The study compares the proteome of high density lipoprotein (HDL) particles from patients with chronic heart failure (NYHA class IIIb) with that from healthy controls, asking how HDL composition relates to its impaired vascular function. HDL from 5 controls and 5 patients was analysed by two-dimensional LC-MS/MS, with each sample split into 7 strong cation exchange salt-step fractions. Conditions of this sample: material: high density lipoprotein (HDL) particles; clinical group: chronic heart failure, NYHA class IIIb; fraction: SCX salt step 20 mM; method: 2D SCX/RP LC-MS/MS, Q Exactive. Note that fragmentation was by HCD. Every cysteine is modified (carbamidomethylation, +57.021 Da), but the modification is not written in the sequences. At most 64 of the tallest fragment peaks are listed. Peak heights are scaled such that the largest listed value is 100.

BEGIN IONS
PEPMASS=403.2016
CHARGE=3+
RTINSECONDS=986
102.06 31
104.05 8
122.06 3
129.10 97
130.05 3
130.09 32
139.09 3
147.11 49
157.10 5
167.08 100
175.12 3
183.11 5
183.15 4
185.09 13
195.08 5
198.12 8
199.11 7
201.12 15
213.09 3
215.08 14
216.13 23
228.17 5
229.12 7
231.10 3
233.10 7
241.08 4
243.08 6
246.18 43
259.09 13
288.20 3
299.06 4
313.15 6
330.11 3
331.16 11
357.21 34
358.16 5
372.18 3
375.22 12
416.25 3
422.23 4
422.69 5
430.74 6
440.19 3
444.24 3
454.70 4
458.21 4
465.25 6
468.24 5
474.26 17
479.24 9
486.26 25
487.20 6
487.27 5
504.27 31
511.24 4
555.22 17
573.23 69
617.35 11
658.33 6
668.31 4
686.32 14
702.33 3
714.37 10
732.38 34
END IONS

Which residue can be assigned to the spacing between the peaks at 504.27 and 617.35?
The distance between the peaks is 113.08, which fits the residue mass of leucine or isoleucine (L/I), 113.08.

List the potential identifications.
EMSKDLEEVK (0.99)

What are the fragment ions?
129.10: y1-H2O, 573.23: b5-H2O, 147.11: y1, 246.18: y2, 732.38: y6, 357.21: y3-H2O, 130.09: y1-NH3, 102.06: a1, 504.27: y4, 486.26: y4-H2O, 216.13: internal SK, 474.26: y8++, 201.12: internal DL-CO, 686.32: b6-H2O, 259.09: internal EE, 375.22: y3, 617.35: y5, 331.16: internal SKD, 714.37: y6-H2O, 104.05: imm M, 198.12: internal SK-H2O, 233.10: a2, 229.12: internal DL, 243.08: b2-H2O, 430.74: y7++, 313.15: internal SKD-H2O, 465.25: y8-H2O++, 228.17: y2-H2O, 458.21: b4-H2O, 241.08: internal EE-H2O, 422.23: y7-NH3++, 444.24: internal SKDL, 330.11: b3-H2O, 231.10: internal EE-CO, 372.18: internal LEE